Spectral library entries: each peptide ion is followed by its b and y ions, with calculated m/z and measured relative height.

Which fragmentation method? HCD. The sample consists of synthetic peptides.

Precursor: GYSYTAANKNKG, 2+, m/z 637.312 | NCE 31
204.134	19	y2
221.092	53	b2
308.124	59	b3
318.177	21	y3
402.222	18	y8(2+)
446.272	5	y4
483.754	38	y9(2+)
527.270	68	y10(2+)
560.315	16	y5
572.235	9	b5
608.801	12	y11(2+)
631.352	41	y6
702.389	68	y7
803.437	100	y8
966.500	31	y9
1053.532	54	y10
1070.490	9	b10

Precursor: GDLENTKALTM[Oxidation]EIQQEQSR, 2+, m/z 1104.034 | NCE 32
175.119	31	y1
390.210	31	y3
415.182	26	b4
630.273	60	b6
647.311	60	y5
775.369	69	y6
789.401	33	y13(2+)
829.405	71	b8
839.925	29	y14(2+)
888.453	64	y7
896.947	29	y15(2+)
942.489	36	b9
1017.496	57	y8
1018.010	48	y17(2+)
1164.531	38	y9
1265.579	57	y10
1378.663	83	y11
1449.700	100	y12
1577.795	26	y13

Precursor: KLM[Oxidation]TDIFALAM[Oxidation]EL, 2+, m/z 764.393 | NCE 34
132.102	10	y1
242.186	3	b2
261.145	13	y2
389.222	6	b3
408.180	42	y3
433.228	15	b7(2+)
468.747	46	b8(2+)
479.217	12	y4
490.269	3	b4
525.289	17	b9(2+)
560.807	7	b10(2+)
592.301	4	y5
605.296	15	b5
663.338	2	y6
718.380	26	b6
865.449	30	b7
936.486	100	b8
1049.570	31	b9
1120.607	23	b10
1267.642	3	b11

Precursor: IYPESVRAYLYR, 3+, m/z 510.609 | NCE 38
175.119	21	y1
277.155	4	b2
338.182	3	y2
421.238	1	y6(2+)
451.266	3	y3
470.772	2	y7(2+)
514.288	31	y8(2+)
578.809	35	y9(2+)
614.330	4	y4
627.336	100	y10(2+)
685.367	9	y5
708.867	8	y11(2+)
916.489	6	b8
1079.552	4	b9

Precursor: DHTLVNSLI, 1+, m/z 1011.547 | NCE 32
245.186	1	y2
253.093	70	b2
354.141	100	b3
467.225	83	b4
566.293	65	b5
680.336	26	b6
767.368	23	b7
880.452	13	b8
896.520	2	y8

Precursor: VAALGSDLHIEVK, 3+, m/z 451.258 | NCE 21
147.113	4	y1
171.113	47	b2
242.150	19	b3
246.181	12	y2
313.187	2	y5(2+)
355.234	3	b4
369.729	5	y6(2+)
375.224	3	y3
470.759	4	y8(2+)
488.308	3	y4
499.269	57	y9(2+)
555.811	39	y10(2+)
591.330	100	y11(2+)
625.367	3	y5
626.848	40	y12(2+)
738.451	1	y6
853.478	1	y7
940.510	1	y8
997.531	9	y9

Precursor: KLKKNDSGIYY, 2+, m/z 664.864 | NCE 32
182.081	26	y1
242.186	8	b2
345.145	81	y2
370.281	8	b3
407.743	2	b7(2+)
436.253	13	b8(2+)
492.795	58	b9(2+)
498.376	6	b4
574.327	50	b10(2+)
600.817	2	y10(2+)
612.419	2	b5
727.446	8	b6
814.478	5	b7
871.500	21	b8
959.447	5	y8
984.584	100	b9
1087.542	12	y9
1147.647	12	b10
1200.626	6	y10

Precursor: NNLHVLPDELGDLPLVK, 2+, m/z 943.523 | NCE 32
147.113	11	y1
229.093	42	b2
246.181	24	y2
342.177	30	b3
359.265	4	y3
452.238	6	b8(2+)
456.318	89	y4
479.236	100	b4
516.759	4	b9(2+)
569.402	37	y5
573.301	3	b10(2+)
578.305	88	b5
601.812	2	b11(2+)
659.325	10	b12(2+)
684.429	3	y6
691.389	51	b6
715.867	3	b13(2+)
764.394	2	b14(2+)
772.938	7	y14(2+)
788.441	1	b7
903.468	3	b8
983.577	7	y9
1032.511	8	b9
1098.604	3	y10
1145.595	3	b10
1195.657	48	y11
1202.616	2	b11
1308.741	28	y12
1317.643	17	b12
1407.809	13	y13
1430.727	12	b13
1544.868	6	y14
1640.864	1	b15

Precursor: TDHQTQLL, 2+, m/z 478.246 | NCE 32
132.102	75	y1
217.082	3	b2
245.186	38	y2
292.127	12	b5(2+)
354.141	37	b3
356.156	14	b6(2+)
412.698	3	b7(2+)
482.199	65	b4
583.247	55	b5
711.306	100	b6
824.390	21	b7

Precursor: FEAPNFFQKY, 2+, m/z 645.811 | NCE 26
182.081	4	y1
277.118	100	b2
310.176	17	y2
348.155	36	b3
438.235	5	y3
472.237	31	y7(2+)
507.756	38	y8(2+)
559.251	2	b5
585.303	8	y4
706.320	5	b6
732.372	4	y5
846.414	4	y6
853.388	2	b7
943.467	52	y7
981.446	4	b8
1014.504	41	y8
1143.547	5	y9